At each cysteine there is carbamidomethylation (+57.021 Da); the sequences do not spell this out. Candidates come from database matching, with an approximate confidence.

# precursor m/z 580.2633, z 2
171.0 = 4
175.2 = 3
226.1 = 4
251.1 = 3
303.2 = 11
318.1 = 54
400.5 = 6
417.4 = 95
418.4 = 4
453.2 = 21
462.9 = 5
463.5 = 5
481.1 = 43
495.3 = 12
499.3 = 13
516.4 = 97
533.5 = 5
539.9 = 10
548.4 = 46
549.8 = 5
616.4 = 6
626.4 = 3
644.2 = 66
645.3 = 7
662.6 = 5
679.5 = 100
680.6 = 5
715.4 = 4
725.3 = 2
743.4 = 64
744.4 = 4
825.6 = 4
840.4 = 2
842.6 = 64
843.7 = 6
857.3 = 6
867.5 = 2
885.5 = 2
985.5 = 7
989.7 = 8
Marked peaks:
175.2 → y1
303.2 → y2
417.4 → y3
516.4 → y4
679.5 → y5
842.6 → y6
989.7 → y7
495.3 → y7^2
171.0 → b2
318.1 → b3
481.1 → b4
644.2 → b5
743.4 → b6
857.3 → b7
985.5 → b8
499.3 → y4-NH3
825.6 → y6-NH3
626.4 → b5-H2O
725.3 → b6-H2O
840.4 → b7-NH3
453.2 → a4
616.4 → a5
715.4 → a6
418.4 → y3 M+1
645.3 → b5 M+1
680.6 → y5 M+1
744.4 → b6 M+1
843.7 → y6 M+1
Best match: [Delta:H(2)C(2)]-SGM[Oxidation]YYVNQR - 90%
Modifications: an acetaldehyde adduct on the N-terminus and oxidation on M3
Calculated monoisotopic mass: 1158.5128 Da
Precursor error: -0.6 ppm
Intensity explained: 88%
Backbone bonds with an ion: 7 of 8
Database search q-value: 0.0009

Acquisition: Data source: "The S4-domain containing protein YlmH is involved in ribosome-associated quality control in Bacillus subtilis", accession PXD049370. The origin of the sample is Bacillus subtilis subsp. subtilis str. 168. Sample details: strain: 168; material: cells; medium: LB; extract: anti-FLAG affinity pull-down, in-gel tryptic digest. The protease here was trypsin. The mass spectrometer was Q Exactive Plus. Fragment tolerance: 0.5 m/z.